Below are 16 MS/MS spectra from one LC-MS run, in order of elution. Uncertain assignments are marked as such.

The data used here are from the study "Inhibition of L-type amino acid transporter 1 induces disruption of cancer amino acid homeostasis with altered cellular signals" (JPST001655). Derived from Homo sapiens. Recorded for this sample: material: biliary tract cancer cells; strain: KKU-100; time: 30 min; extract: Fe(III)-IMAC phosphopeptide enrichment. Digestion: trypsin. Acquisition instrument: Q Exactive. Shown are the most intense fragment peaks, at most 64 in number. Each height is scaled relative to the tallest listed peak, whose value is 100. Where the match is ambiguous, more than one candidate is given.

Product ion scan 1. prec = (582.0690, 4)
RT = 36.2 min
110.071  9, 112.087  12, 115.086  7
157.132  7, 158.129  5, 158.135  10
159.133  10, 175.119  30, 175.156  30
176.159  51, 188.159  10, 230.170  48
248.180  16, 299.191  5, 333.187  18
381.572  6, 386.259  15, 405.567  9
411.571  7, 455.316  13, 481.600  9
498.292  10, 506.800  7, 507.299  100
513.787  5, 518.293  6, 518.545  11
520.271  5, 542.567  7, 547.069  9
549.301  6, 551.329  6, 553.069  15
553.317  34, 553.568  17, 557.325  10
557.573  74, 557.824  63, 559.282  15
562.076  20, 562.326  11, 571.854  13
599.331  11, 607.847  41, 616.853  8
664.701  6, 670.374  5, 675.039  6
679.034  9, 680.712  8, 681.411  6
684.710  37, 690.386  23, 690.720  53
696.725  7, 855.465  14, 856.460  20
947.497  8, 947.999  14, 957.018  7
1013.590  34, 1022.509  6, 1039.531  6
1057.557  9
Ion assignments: y1 (175.12), y3 (333.19), y5 (559.28), y7 (1013.59), y7^2 (507.30), y11^3 (481.60), y7-H2O^2 (498.29), b7-H3PO4^2 (607.85), a3 (855.47), prec-H3PO4^4 (557.57), int(PK(+229.16)PE) (681.41), imm. R-NH3 (112.09), cleaved tag (230.17), prec-H3PO4^4 13C (557.82)
Candidate: (+229.16)-S(+79.97)K(+229.16)ESARDPK(+229.16)PEASR
How sure: 75%
Alternatives: (+229.16)-SK(+229.16)ES(+79.97)ARDPK(+229.16)PEASR (confidence 15%)
The site of the modification is ambiguous.

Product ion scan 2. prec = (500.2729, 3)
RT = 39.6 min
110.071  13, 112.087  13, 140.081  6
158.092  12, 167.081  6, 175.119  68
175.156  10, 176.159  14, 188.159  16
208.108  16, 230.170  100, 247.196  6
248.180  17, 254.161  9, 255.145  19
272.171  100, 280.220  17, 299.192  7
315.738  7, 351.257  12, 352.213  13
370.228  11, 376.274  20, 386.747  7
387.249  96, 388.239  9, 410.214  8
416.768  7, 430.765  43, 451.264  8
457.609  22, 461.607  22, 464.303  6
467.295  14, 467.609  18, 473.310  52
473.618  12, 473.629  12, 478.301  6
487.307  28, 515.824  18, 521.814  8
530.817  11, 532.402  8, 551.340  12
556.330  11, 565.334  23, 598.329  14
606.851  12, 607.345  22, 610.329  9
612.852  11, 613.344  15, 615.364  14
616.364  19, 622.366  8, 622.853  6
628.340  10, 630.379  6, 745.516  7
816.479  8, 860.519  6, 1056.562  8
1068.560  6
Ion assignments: y1 (175.12), y2 (272.17), b3^2 (387.25), b4 (860.52), b4^2 (430.77), b5^2 (487.31), b6^2 (530.82), y1-NH3 (158.09), y2-H2O (254.16), y2-NH3 (255.15), y6-H3PO4 (628.34), b5-H2O^2 (478.30), b6-H2O^2 (521.81), b7-H3PO4^2 (565.33), prec-H3PO4^3 (467.61), imm. R-NH3 (112.09), cleaved tag (230.17)
Candidate: (+229.16)-K(+229.16)ADSLSS(+79.97)PR
How sure: 95%
Alternatives: (+229.16)-K(+229.16)ADSLS(+79.97)SPR (confidence 5%)
The site of the modification is ambiguous.
PTMs: a TMT 6/10/11-plex tag on the N-terminus, a TMT 6/10/11-plex tag on K1 and phosphorylation on S7
Explained intensity: 49%

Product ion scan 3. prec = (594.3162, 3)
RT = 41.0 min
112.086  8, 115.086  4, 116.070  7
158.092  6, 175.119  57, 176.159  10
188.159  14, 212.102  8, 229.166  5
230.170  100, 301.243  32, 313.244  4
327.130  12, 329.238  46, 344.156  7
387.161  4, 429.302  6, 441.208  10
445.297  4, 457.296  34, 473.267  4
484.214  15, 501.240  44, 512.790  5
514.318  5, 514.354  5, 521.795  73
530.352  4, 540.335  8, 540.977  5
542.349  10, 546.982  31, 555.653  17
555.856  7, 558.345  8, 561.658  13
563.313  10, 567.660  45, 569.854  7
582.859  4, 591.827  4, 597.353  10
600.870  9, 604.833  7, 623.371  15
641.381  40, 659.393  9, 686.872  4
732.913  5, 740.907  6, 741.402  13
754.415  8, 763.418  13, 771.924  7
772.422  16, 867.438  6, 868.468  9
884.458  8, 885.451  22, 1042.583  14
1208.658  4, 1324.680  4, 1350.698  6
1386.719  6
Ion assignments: y1 (175.12), y5 (501.24), y7^2 (473.27), y8 (1042.58), y8^2 (521.80), b1 (329.24), b2 (457.30), b3 (558.35), y1-NH3 (158.09), y4-NH3 (387.16), y5-NH3 (484.21), y8-H2O^2 (512.79), y9-H3PO4^2 (563.31), b3-H2O (540.34), b4-H3PO4 (641.38), a1 (301.24), a2 (429.30), a3 (530.35), prec-H3PO4^3 (561.66), int(PGG) (212.10), int(PGGD) (327.13), int(SK(+229.16)) (445.30), int(PSK(+229.16)) (542.35), imm. R-NH3 (112.09), cleaved tag (230.17)
Candidate: (+229.16)-VQTT(+79.97)PSK(+229.16)PGGDR
How sure: 98%
Alternatives: nothing close
PTMs: a TMT 6/10/11-plex tag on the N-terminus, phosphorylation on T4 and a TMT 6/10/11-plex tag on K7
Explained intensity: 60%

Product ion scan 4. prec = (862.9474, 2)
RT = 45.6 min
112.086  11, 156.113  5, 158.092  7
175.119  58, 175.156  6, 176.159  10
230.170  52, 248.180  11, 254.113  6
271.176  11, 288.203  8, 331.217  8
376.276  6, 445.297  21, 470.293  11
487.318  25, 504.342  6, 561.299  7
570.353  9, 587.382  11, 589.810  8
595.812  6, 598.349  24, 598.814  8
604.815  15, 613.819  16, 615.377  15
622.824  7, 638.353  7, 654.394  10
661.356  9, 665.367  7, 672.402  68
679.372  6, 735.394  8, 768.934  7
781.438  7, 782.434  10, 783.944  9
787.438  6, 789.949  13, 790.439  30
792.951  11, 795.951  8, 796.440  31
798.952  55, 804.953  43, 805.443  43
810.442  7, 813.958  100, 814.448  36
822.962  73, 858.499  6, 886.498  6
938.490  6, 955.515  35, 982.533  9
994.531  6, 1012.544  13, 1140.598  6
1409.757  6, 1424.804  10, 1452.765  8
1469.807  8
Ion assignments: y1 (175.12), y2 (288.20), y6 (672.40), b1 (331.22), b2 (487.32), b3 (615.38), b6 (886.50), y1-NH3 (158.09), y2-NH3 (271.18), y6-H2O (654.39), y10-H3PO4 (1012.54), y11-H3PO4 (1140.60), b2-NH3 (470.29), b3-NH3 (598.35), b5-NH3 (782.43), b7-H3PO4 (955.52), b10-H3PO4^2 (613.82), a3 (587.38), a6 (858.50), prec-H3PO4^2 (813.96), imm. R-NH3 (112.09), cleaved tag (230.17)
Candidate: (+229.16)-TRQPSSS(+79.97)PSSIIR
How sure: 98%
Alternatives: nothing close
PTMs: a TMT 6/10/11-plex tag on the N-terminus and phosphorylation on S7
Explained intensity: 46%

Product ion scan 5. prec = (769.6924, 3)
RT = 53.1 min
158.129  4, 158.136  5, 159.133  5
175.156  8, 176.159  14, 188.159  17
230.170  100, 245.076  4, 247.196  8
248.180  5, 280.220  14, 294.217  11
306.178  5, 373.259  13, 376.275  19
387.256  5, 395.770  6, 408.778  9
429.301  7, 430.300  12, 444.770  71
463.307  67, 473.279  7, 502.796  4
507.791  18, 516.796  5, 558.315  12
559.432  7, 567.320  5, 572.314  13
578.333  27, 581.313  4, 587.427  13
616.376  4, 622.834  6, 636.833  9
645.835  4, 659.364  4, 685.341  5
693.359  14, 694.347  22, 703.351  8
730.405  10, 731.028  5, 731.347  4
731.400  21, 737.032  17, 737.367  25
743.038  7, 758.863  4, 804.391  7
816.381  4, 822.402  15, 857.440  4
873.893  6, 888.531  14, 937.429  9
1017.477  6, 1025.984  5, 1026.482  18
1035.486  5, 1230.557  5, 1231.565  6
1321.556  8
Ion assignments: y1 (376.28), y2 (463.31), y3 (578.33), b1 (587.43), b1^2 (294.22), b8-H3PO4^2 (816.38), b9-H3PO4^2 (873.89), a1 (559.43), prec-H3PO4^3 (737.03), cleaved tag (230.17), prec-H3PO4^3 13C (737.37)
Candidate: (+229.16)-K(+229.16)YDY(+79.97)YYNT(+79.97)DSK(+229.16)
How sure: 35%
Alternatives: (+229.16)-K(+229.16)YDYY(+79.97)YNT(+79.97)DSK(+229.16) (confidence 25%); (+229.16)-K(+229.16)YDYYY(+79.97)NT(+79.97)DSK(+229.16) (confidence 15%)
The site of the modification is ambiguous.

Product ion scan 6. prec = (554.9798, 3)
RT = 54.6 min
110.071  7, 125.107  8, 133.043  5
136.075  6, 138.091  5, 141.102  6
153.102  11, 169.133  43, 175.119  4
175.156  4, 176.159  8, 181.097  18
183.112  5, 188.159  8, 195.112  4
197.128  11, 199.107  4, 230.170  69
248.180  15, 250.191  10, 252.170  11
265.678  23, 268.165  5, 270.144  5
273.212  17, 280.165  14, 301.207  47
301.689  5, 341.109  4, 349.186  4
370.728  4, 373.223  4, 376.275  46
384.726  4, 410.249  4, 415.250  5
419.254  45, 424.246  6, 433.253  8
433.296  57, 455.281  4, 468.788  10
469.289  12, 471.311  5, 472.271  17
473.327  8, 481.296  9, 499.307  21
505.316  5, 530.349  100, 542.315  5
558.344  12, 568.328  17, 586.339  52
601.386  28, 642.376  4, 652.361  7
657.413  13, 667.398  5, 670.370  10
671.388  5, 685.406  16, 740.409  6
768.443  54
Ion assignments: y1 (376.28), y2 (433.30), y3 (530.35), y3^2 (265.68), y4 (601.39), b1 (301.21), b3 (499.31), b4 (586.34), b5 (685.41), b3-H2O (481.30), b4-H2O (568.33), b5-H2O (667.40), b6-H3PO4 (768.44), a1 (273.21), a3 (471.31), a4 (558.34), a5 (657.41), int(PV-CO) (169.13), int(PT-H2O) (181.10), int(PV) (197.13), int(PT) (199.11), int(PVA) (268.17), cleaved tag (230.17)
Candidate: (+229.16)-APTSVT(+79.97)PVAPGK(+229.16)
How sure: 99%
Alternatives: nothing close
PTMs: a TMT 6/10/11-plex tag on the N-terminus, phosphorylation on T6 and a TMT 6/10/11-plex tag on K12
Explained intensity: 68%

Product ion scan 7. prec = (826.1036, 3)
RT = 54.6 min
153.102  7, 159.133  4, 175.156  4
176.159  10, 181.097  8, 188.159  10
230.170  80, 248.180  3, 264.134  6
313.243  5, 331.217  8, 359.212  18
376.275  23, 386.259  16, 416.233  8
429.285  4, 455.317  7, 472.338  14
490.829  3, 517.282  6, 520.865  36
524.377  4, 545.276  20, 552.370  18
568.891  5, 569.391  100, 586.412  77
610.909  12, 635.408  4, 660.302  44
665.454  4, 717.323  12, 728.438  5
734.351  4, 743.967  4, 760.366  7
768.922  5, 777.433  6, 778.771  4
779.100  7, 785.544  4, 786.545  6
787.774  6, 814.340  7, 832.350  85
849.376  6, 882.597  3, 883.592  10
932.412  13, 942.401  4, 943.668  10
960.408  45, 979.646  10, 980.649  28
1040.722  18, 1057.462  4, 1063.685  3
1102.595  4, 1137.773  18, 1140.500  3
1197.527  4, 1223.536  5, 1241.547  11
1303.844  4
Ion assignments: y1 (376.28), y3 (586.41), y4 (943.67), y4^2 (472.34), y5 (1040.72), y5^2 (520.87), y6 (1137.77), y6^2 (569.39), b1 (359.21), b2 (416.23), b3 (545.28), b4 (660.30), b5 (717.32), b6 (832.35), b7 (960.41), b8 (1057.46), y7-H3PO4^2 (610.91), b6-H2O (814.34), b7-H2O (942.40), b9-H2O (1140.50), b10-H3PO4 (1241.55), a1 (331.22), a3 (517.28), a7 (932.41), int(PK(+229.16)) (455.32), int(PPK(+229.16)) (552.37), int(PK(+229.16)PL) (665.45), cleaved tag (230.17)
Candidate: (+229.16)-EGEDGDQPTT(+79.97)PPK(+229.16)PLK(+229.16)
How sure: 98%
Alternatives: nothing close
PTMs: a TMT 6/10/11-plex tag on the N-terminus, phosphorylation on T10, a TMT 6/10/11-plex tag on K13 and a TMT 6/10/11-plex tag on K16
Explained intensity: 75%

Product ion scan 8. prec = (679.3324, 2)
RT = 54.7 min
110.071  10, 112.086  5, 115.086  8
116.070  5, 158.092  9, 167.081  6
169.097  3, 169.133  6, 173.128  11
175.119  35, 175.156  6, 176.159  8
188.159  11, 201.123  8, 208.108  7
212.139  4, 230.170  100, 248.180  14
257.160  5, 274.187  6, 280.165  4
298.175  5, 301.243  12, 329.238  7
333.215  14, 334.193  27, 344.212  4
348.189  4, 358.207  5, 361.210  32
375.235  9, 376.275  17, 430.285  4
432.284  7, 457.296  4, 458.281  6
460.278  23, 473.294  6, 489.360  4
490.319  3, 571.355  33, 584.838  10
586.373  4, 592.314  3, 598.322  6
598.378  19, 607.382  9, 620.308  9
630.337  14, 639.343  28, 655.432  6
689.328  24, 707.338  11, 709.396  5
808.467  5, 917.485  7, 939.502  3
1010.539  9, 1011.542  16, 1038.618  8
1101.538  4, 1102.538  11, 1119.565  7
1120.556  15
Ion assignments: y1 (175.12), y2 (274.19), y3 (375.24), y5 (571.36), b1 (361.21), b2 (460.28), b3 (620.31), y1-NH3 (158.09), y2-NH3 (257.16), y3-NH3 (358.21), b4-H3PO4 (689.33), a1 (333.22), a2 (432.28), a3 (592.31), prec-H3PO4^2 (630.34), int(PVT-H2O) (280.17), int(PVT) (298.18), imm. R-NH3 (112.09), cleaved tag (230.17)
Candidate: (+229.16)-MVC(+57.02)S(+79.97)PVTVR
How sure: 99%
Alternatives: nothing close
PTMs: a TMT 6/10/11-plex tag on the N-terminus, carbamidomethylation on C3 and phosphorylation on S4
Explained intensity: 47%

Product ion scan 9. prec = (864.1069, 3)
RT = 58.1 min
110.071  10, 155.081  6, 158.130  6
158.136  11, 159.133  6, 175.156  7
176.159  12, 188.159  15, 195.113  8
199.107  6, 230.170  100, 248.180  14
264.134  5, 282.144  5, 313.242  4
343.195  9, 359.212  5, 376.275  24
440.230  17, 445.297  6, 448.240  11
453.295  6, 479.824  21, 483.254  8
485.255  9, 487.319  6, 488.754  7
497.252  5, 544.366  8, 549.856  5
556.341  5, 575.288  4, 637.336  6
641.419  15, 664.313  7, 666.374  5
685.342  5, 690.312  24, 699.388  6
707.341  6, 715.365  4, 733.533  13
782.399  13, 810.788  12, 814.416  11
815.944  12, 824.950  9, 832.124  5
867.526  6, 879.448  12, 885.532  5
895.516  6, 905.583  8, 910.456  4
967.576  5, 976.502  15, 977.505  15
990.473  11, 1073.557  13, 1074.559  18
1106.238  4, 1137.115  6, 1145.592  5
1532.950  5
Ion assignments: y6 (685.34), y7 (782.40), y8 (879.45), y8^2 (440.23), y9 (976.50), y9^2 (488.75), y10 (1073.56), b2 (487.32), b6^2 (497.25), b3-H3PO4 (556.34), b4-H3PO4^2 (343.20), b6-H3PO4 (895.52), cleaved tag (230.17), y9 13C (977.51)
Candidate: (+229.16)-TRS(+79.97)EPLPPSATAPPPPGPMQPR
How sure: 85%
Alternatives: (+229.16)-T(+79.97)RSEPLPPSATAPPPPGPMQPR (confidence 5%)
The site of the modification is ambiguous.
PTMs: a TMT 6/10/11-plex tag on the N-terminus and phosphorylation on S3
Explained intensity: 35%

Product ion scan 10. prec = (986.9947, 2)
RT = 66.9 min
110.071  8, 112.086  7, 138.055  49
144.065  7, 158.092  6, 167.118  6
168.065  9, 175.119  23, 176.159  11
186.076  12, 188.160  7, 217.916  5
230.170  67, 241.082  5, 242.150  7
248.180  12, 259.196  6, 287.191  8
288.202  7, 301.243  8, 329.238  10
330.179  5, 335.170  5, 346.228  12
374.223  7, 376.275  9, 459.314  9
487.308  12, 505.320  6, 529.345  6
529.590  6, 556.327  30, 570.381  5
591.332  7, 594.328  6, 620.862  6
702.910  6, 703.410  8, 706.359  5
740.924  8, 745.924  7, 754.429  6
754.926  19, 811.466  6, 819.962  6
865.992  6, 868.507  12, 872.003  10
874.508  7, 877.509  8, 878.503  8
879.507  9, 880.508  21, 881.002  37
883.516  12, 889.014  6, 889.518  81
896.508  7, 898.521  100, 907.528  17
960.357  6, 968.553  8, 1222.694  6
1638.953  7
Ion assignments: y1 (175.12), y2 (288.20), y4 (529.35), y6 (703.41), b1 (287.19), b2 (374.22), b3 (487.31), y1-NH3 (158.09), y9-H3PO4 (968.55), b4-H3PO4 (556.33), a1 (259.20), a2 (346.23), a3 (459.31), imm. R-NH3 (112.09), cleaved tag (230.17)
Candidate: (+229.16)-GSLS(+79.97)PRS(+79.97)PVSSLQIR
How sure: 60%
Alternatives: (+229.16)-GSLS(+79.97)PRSPVSS(+79.97)LQIR (confidence 30%); (+229.16)-GSLS(+79.97)PRSPVS(+79.97)SLQIR (confidence 10%)
The site of the modification is ambiguous.

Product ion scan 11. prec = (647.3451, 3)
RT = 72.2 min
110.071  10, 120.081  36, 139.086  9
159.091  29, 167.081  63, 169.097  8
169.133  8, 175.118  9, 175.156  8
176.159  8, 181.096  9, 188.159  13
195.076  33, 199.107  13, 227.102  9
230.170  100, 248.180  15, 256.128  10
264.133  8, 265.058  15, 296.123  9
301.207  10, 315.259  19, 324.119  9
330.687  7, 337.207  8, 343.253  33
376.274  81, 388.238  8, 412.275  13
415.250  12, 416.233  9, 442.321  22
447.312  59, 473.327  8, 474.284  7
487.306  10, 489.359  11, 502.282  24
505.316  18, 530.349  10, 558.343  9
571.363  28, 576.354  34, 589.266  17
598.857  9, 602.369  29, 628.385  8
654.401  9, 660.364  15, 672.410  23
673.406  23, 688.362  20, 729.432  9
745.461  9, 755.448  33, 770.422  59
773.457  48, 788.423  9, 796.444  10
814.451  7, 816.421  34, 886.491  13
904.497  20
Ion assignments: y1 (376.27), y2 (447.31), y3 (576.35), y4 (673.41), y4^2 (337.21), b1 (343.25), b2 (442.32), b3 (571.36), b4 (672.41), b5 (773.46), b6 (904.50), y3-H2O (558.34), b4-H2O (654.40), b5-H2O (755.45), b6-H2O (886.49), a1 (315.26), a5 (745.46), cleaved tag (230.17)
Candidate: (+229.16)-LVETTMVPS(+79.97)PEAK(+229.16)
How sure: 99%
Alternatives: nothing close
PTMs: a TMT 6/10/11-plex tag on the N-terminus, phosphorylation on S9 and a TMT 6/10/11-plex tag on K13
Explained intensity: 45%

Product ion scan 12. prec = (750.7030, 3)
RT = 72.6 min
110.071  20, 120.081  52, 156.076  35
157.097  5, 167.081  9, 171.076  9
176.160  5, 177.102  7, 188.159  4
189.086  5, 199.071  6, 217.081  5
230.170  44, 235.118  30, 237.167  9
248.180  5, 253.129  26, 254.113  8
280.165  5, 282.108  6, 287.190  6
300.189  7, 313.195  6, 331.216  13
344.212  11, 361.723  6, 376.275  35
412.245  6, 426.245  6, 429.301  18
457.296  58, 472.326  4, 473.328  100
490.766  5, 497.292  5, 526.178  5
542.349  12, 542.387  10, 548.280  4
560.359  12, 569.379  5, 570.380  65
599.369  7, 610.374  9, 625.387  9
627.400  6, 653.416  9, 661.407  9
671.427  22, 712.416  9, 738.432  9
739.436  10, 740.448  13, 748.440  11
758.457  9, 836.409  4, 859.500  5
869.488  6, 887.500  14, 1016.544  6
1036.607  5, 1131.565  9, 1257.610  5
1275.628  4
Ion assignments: y1 (376.28), y2 (473.33), y2^2 (237.17), y3 (560.36), y4 (661.41), y5 (748.44), b1 (287.19), b2 (344.21), b3 (457.30), b4 (570.38), b5 (671.43), b6 (758.46), b7 (887.50), b8 (1016.54), b9 (1131.57), y3-H2O (542.35), b5-H2O (653.42), b6-H2O (740.45), b7-H2O (869.49), b11-H3PO4 (1257.61), a3 (429.30), a4 (542.39), int(TS-H2O) (171.08), int(TS) (189.09), int(SE-H2O) (199.07), int(SE) (217.08), imm. F (120.08), cleaved tag (230.17)
Candidate: (+229.16)-GGLLTSEEDS(+79.97)GFSTSPK(+229.16)
How sure: 80%
Alternatives: (+229.16)-GGLLTSEEDSGFS(+79.97)TSPK(+229.16) (confidence 20%)
The site of the modification is ambiguous.

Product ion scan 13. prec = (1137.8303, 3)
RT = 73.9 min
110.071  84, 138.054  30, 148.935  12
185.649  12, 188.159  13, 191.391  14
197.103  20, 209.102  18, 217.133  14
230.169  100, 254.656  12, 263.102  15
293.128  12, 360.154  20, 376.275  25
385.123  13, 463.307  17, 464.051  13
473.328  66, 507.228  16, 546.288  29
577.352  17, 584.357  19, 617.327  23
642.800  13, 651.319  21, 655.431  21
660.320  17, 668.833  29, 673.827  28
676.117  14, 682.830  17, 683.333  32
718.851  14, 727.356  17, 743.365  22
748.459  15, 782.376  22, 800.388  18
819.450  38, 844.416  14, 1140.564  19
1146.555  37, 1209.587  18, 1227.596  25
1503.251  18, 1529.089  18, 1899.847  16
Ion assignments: y1 (376.28), y2 (463.31), y3 (577.35), y5 (819.45), y8 (1146.56), b3 (546.29), b4 (617.33), b6-H3PO4 (743.37), b7-H3PO4 (844.42), int(PFD) (360.15), imm. H (110.07), cleaved tag (230.17)
Candidate: (+229.16)-MGQAGS(+79.97)TISNS(+79.97)HAQPFDFPDDNQNSK(+229.16)
How sure: 35%
Alternatives: (+229.16)-MGQAGS(+79.97)TIS(+79.97)NSHAQPFDFPDDNQNSK(+229.16) (confidence 30%); (+229.16)-MGQAGST(+79.97)ISNS(+79.97)HAQPFDFPDDNQNSK(+229.16) (confidence 10%); (+229.16)-MGQAGST(+79.97)IS(+79.97)NSHAQPFDFPDDNQNSK(+229.16) (confidence 10%)
The site of the modification is ambiguous.

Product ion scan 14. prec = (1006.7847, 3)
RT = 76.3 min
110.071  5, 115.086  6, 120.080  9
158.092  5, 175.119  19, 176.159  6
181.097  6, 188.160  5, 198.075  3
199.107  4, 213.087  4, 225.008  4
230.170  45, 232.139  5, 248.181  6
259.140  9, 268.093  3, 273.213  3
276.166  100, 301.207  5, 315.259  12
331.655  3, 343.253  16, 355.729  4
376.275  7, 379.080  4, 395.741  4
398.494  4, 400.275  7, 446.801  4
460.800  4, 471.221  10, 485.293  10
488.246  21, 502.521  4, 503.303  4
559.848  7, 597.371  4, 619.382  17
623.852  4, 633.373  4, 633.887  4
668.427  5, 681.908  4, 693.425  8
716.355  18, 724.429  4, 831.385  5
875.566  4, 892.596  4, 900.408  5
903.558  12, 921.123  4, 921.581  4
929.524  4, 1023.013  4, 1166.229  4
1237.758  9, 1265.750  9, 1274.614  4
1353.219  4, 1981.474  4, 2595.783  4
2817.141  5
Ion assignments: y1 (175.12), y2 (276.17), y4 (488.25), y6 (716.36), y7 (831.39), b1 (343.25), b2 (400.28), b5^2 (355.73), b7^2 (460.80), b9^2 (559.85), b10 (1265.75), b11^2 (681.91), y1-NH3 (158.09), y2-NH3 (259.14), y4-NH3 (471.22), y8-H3PO4 (900.41), b5-NH3 (693.43), b6-NH3^2 (395.74), b7-NH3 (903.56), a1 (315.26), a10 (1237.76), int(PT-H2O) (181.10), int(PT) (199.11), int(PD) (213.09), imm. F (120.08), cleaved tag (230.17)
Candidate: (+229.16)-LGPGRPLPTFPTSEC(+57.02)T(+79.97)S(+79.97)DVEPDTR
How sure: 40%
Alternatives: (+229.16)-LGPGRPLPTFPTS(+79.97)EC(+57.02)TS(+79.97)DVEPDTR (confidence 35%); (+229.16)-LGPGRPLPTFPT(+79.97)SEC(+57.02)TS(+79.97)DVEPDTR (confidence 20%)
The site of the modification is ambiguous.

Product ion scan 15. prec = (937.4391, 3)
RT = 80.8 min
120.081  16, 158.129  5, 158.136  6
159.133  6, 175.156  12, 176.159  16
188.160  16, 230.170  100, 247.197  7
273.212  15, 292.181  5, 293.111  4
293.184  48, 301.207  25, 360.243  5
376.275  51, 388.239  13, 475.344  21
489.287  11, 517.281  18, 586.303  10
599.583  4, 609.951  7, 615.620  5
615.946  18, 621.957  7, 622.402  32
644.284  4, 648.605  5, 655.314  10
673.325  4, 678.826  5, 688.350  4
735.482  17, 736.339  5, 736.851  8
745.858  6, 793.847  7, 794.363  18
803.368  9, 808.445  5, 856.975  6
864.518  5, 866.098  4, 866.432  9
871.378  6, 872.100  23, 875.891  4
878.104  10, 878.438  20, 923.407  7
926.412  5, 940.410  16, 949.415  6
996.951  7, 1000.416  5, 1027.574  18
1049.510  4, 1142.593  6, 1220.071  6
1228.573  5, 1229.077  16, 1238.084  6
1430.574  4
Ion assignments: y1 (376.28), y2 (475.34), b1 (301.21), b2 (388.24), b3 (517.28), b4-H3PO4 (586.30), a1 (273.21), a2 (360.24), a3 (489.29), imm. F (120.08), cleaved tag (230.17)
Candidate: (+229.16)-ASES(+79.97)SSEEK(+229.16)DDY(+79.97)EIFVK(+229.16)
How sure: 50%
Alternatives: (+229.16)-ASESS(+79.97)SEEK(+229.16)DDY(+79.97)EIFVK(+229.16) (confidence 25%); (+229.16)-ASESSS(+79.97)EEK(+229.16)DDY(+79.97)EIFVK(+229.16) (confidence 20%)
The site of the modification is ambiguous.

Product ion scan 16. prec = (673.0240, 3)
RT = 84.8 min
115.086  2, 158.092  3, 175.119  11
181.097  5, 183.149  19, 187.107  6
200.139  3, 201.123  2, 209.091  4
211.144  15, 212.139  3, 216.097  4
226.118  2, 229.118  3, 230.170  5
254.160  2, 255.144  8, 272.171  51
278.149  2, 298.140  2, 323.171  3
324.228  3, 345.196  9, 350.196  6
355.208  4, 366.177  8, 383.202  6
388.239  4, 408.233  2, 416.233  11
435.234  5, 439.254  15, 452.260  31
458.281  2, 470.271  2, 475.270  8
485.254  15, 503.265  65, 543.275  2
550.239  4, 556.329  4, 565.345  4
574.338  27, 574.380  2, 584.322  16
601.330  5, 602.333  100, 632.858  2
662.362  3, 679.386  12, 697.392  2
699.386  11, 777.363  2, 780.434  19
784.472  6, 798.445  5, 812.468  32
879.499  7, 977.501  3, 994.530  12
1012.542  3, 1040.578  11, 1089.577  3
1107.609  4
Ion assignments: y1 (175.12), y2 (272.17), y4 (550.24), y6 (777.36), b1 (345.20), b2 (416.23), b3 (503.27), b4 (602.33), b5 (699.39), b6 (812.47), b8 (1040.58), y1-NH3 (158.09), y2-H2O (254.16), y2-NH3 (255.14), y3-H3PO4 (355.21), y4-H3PO4 (452.26), y5-H3PO4 (565.35), y6-H3PO4 (679.39), y7-H3PO4 (780.43), y8-H3PO4 (879.50), y9-H3PO4 (994.53), y10-H3PO4 (1107.61), b3-H2O (485.25), b4-H2O (584.32), a2 (388.24), a3 (475.27), a4 (574.34), a6 (784.47), int(PL-CO) (183.15), int(SV) (187.11), int(VT) (201.12), int(PL) (211.14), int(TN) (216.10), int(ID) (229.12), int(PLI) (324.23), int(PLID) (439.25), cleaved tag (230.17)
Candidate: (+229.16)-DASVPLIDVTNLPT(+79.97)PR
How sure: 99%
Alternatives: nothing close
PTMs: a TMT 6/10/11-plex tag on the N-terminus and phosphorylation on T14
Explained intensity: 86%